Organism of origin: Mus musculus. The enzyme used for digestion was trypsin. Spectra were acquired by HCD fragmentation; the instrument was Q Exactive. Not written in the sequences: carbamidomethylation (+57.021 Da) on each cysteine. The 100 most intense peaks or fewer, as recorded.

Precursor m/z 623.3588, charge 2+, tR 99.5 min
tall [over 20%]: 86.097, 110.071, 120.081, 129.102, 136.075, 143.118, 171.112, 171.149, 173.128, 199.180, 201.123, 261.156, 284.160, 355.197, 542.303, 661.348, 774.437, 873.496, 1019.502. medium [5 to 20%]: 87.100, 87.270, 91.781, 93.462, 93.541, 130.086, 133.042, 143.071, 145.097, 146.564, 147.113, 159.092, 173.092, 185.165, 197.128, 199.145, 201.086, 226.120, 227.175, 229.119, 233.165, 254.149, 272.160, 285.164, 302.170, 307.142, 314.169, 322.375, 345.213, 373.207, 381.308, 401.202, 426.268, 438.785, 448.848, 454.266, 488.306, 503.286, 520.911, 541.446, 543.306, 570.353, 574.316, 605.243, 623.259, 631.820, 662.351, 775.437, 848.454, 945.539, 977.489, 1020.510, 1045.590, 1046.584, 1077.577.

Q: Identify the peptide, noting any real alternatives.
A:
* SLTAVLSAELNK: secure

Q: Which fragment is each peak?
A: 86.097 [imm(L/I)], 173.128 [a2], 201.123 [b2], 774.437 [y7], 171.112 [int AV], 129.102 [y1-18], 873.496 [y8], 284.160 [b3-18], 661.348 [y6], 355.197 [b4-18], 261.156 [y2], 143.118 [int AV-28], 147.113 [y1], 173.092 [int TA], 302.170 [b3], 775.437 [y7 isotope], 272.160 [int TAV], 130.086 [y1-17], 373.207 [b4], 662.351 [y6 isotope], 454.266 [b5-18], 574.316 [y5], 1046.584 [y10 isotope], 1045.590 [y10], 314.169 [int AEL], 503.286 [y4], 345.213 [a4], 401.202 [int LSAE], 285.164 [b3-18 isotope], 254.149 [int TAV-18], 145.097 [int TA-28], 201.086 [int AE], 87.100 [imm(L/I) isotope]

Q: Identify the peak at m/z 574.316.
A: That peak, m/z 574.316, is y5: the last 5 residues (AELNK), charge 1+.

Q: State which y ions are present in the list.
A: y1, y2, y4, y5, y6, y7, y8 and y10.

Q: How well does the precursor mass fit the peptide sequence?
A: The calculated m/z is 623.3561, so the error is +4.4 ppm.

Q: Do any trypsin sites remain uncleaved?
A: No missed cleavages.